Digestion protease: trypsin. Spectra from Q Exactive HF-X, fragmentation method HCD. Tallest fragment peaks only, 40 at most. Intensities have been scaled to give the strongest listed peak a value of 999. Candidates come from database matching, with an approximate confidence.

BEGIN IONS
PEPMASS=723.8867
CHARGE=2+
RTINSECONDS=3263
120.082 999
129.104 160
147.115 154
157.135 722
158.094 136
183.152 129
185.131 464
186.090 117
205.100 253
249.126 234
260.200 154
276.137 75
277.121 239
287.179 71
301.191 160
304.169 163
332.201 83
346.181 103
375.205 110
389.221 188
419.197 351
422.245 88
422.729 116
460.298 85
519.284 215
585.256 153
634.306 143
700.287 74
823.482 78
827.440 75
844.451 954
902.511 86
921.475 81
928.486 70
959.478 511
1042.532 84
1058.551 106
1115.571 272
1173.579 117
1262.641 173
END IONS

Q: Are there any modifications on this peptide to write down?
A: None to report.

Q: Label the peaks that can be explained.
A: y1 (147.115), y2 (260.200), y5 (519.284), y6 (634.306), y8 (844.451), y8^2 (422.729), y9 (959.478), y10 (1058.551), y11 (1115.571), y12 (1262.641), b2 (185.131), b3 (332.201), b4 (389.221), b9 (928.486), y1-H2O (129.104), a2 (157.135), internal FG (205.100), internal FGV (304.169), internal FGVD (419.197), internal PIDSGD (585.256), imm(F) (120.082)

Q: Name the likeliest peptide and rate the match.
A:
#1 AIFGVDPIDSGDIK | 0.99

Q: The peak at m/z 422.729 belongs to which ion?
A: The ion y8^2 accounts for m/z 422.729: the last 8 residues (PIDSGDIK), charge 2+.